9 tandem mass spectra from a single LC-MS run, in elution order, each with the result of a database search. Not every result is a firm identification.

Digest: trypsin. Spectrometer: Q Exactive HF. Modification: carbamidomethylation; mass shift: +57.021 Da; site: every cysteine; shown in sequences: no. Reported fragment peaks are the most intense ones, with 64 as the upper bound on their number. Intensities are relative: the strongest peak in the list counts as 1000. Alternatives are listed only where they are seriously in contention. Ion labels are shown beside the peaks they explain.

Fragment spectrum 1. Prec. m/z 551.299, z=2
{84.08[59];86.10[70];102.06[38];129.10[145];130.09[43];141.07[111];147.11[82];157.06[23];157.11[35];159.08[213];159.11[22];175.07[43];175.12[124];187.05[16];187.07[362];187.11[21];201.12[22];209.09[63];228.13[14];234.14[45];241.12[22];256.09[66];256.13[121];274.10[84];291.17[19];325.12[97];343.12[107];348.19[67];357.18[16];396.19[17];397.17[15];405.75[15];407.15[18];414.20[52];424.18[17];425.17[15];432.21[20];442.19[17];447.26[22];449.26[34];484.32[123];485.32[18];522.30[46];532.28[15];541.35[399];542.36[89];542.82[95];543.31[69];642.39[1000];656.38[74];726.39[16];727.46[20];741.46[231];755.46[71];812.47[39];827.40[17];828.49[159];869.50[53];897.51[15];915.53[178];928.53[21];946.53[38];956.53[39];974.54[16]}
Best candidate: no reliable match

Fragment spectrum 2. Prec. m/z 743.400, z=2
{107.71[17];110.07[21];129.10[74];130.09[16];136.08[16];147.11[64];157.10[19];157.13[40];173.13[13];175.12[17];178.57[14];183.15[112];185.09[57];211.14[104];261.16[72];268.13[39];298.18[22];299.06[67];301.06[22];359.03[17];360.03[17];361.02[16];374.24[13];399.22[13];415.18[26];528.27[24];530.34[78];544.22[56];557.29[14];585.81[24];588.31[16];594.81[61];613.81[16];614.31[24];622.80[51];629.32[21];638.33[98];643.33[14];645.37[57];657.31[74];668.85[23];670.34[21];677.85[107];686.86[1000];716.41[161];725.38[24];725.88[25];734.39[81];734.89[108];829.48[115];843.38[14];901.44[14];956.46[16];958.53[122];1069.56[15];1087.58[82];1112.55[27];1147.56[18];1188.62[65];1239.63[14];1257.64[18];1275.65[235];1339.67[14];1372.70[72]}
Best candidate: unknown

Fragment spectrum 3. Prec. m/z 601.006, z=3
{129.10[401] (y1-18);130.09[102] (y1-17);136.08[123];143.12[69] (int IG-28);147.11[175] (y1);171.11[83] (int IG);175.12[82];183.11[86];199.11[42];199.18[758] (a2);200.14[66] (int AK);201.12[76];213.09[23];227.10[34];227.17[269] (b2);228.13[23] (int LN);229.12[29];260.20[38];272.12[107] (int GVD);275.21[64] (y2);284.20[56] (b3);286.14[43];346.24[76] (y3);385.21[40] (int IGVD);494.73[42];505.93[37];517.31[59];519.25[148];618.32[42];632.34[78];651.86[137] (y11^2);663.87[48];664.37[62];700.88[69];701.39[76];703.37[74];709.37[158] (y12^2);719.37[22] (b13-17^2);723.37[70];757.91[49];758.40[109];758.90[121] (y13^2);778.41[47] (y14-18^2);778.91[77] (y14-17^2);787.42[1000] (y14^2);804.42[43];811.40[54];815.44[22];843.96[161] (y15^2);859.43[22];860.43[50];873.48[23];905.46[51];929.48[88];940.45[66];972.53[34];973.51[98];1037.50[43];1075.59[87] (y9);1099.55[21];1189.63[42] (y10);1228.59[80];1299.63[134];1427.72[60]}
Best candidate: IIGVDLNPARFEEAKK isolated at M+1 (99%)
Theoretical neutral mass: 1798.9941 Da

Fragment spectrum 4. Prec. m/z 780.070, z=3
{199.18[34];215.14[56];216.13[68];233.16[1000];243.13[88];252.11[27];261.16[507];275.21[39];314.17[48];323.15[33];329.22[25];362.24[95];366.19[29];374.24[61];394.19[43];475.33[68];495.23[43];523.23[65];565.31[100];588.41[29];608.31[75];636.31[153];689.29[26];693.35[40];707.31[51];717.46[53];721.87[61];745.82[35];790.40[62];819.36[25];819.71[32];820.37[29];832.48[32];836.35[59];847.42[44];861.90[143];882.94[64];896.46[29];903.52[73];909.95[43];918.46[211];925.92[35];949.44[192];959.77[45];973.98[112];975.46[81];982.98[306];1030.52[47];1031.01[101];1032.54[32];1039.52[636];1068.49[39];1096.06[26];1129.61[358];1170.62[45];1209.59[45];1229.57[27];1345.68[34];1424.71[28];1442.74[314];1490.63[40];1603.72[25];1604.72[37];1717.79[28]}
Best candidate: unassigned

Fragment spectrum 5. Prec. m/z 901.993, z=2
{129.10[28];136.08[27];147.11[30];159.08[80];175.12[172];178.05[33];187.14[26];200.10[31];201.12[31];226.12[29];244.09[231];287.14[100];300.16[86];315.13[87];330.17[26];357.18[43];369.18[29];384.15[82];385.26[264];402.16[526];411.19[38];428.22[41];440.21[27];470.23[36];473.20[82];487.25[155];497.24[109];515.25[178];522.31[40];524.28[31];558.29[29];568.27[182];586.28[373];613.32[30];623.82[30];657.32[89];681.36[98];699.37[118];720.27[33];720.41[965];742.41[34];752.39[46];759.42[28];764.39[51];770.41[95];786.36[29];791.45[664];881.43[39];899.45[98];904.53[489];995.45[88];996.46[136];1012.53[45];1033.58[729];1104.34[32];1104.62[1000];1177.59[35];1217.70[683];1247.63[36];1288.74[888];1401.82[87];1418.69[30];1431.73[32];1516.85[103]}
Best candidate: unknown

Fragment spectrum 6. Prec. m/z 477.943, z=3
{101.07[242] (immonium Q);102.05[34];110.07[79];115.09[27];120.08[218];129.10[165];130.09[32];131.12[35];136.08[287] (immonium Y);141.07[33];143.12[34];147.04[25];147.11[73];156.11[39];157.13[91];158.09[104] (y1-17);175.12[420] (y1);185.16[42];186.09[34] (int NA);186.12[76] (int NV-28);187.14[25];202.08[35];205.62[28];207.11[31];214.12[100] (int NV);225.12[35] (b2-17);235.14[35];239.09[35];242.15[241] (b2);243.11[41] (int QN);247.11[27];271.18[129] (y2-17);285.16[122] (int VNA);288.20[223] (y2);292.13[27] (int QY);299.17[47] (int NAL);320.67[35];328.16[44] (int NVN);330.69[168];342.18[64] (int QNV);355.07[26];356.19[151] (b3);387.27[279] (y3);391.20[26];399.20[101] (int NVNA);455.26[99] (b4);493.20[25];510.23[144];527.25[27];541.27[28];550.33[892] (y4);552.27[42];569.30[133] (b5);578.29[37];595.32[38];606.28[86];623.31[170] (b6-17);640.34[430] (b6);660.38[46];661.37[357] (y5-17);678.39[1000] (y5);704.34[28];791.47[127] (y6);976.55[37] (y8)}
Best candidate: IQNVNALQYVLR isolated at M+1 (99%)
Theoretical neutral mass: 1429.8041 Da

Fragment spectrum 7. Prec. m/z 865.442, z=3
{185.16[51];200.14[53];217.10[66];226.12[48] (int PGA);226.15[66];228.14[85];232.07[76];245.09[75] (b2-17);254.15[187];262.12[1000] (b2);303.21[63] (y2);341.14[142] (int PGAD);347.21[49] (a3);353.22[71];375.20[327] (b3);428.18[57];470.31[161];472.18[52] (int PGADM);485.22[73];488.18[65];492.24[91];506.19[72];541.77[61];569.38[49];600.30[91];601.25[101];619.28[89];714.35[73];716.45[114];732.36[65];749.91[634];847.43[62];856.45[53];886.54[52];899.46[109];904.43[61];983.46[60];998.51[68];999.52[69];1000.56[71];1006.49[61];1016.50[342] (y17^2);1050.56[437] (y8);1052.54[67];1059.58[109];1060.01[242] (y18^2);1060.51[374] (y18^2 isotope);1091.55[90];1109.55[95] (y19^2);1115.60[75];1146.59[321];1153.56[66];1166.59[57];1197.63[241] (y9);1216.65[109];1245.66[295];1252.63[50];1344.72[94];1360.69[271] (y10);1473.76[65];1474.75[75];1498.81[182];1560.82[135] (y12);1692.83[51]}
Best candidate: FNIVSPGADMSIYFPYTEKEKR isolated at M+2 (90%)
Theoretical neutral mass: 2591.2730 Da

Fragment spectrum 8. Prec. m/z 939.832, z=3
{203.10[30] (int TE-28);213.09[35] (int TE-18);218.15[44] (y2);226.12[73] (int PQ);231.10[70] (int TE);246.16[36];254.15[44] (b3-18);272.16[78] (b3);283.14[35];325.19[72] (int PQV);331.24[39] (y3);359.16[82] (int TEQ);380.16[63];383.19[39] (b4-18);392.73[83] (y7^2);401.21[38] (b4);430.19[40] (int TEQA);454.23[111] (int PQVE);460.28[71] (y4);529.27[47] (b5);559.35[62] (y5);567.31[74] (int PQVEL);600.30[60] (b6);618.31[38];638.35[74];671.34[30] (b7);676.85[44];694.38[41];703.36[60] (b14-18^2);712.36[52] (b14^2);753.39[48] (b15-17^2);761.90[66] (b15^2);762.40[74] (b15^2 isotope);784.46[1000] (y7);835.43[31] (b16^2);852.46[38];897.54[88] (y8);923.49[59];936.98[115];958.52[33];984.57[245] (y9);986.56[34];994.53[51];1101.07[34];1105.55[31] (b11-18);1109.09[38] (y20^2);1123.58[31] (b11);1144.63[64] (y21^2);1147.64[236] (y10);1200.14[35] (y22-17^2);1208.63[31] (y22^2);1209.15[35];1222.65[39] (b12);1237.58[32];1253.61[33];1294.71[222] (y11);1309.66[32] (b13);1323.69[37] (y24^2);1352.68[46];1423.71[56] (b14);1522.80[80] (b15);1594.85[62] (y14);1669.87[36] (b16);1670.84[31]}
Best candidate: AVTEQAATLTHVSNVFYSIPQVELAK isolated at M+1 (99%)
Theoretical neutral mass: 2815.4756 Da

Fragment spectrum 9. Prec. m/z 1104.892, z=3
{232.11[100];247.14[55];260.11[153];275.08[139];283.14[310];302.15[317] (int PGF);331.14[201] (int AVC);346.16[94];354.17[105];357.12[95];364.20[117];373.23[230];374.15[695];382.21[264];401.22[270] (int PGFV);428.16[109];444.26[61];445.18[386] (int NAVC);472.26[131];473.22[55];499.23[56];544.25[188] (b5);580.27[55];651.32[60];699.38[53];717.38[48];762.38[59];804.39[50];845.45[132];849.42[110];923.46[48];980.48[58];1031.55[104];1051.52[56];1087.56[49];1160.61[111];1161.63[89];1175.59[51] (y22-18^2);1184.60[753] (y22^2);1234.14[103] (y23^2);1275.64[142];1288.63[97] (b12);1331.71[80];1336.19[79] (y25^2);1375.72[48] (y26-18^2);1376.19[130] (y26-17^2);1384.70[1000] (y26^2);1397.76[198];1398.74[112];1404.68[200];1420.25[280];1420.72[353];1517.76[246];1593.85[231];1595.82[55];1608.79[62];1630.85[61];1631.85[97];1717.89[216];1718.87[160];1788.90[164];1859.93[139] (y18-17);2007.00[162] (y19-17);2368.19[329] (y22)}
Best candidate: VNAVCPGFVKTDM[Oxidation]NFKTGVLSVEEGASSPVR isolated at M+1 (20%); alternatively VNAVCPGFVKTDMNFKTGVLSVEEGASSP[Oxidation]VR isolated at M+1 (10%)